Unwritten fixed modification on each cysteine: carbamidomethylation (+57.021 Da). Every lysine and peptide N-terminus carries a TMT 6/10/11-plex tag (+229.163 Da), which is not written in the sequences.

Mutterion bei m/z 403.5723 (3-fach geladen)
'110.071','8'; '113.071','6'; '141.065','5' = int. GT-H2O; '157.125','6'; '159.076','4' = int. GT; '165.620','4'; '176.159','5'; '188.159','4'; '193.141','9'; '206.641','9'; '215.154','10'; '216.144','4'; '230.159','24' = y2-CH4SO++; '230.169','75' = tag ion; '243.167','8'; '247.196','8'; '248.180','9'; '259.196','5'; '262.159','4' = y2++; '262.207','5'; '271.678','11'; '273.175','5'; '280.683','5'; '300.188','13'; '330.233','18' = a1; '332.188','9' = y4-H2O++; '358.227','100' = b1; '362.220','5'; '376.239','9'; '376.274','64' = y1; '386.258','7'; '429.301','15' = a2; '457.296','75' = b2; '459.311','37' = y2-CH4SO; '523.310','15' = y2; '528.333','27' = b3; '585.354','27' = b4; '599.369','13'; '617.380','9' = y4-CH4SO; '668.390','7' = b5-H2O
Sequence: QVAGTM[Oxidation]K
Confidence in the match: secure, 99%
Mods: oxidation on M6
Bonds covered: 6 of 6
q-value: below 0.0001
From protein: ATP synthase F(1) complex subunit alpha, mitochondrial (Atp5f1a, Q03265)
Taxon: Mus musculus
Neutral mass: 1207.695 Da
Residues the ladder does not order: none

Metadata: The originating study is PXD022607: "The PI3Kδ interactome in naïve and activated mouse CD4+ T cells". Sample origin: Mus musculus. Sample conditions: material: CD4+ T cell blasts; extract: streptavidin affinity purification; mixed: p110δ-AviTag vs control pull-down, unstimulated vs TCR-stimulated. The enzyme used for digestion was trypsin. Fragmentation was carried out by HCD, with Q Exactive Plus as the instrument.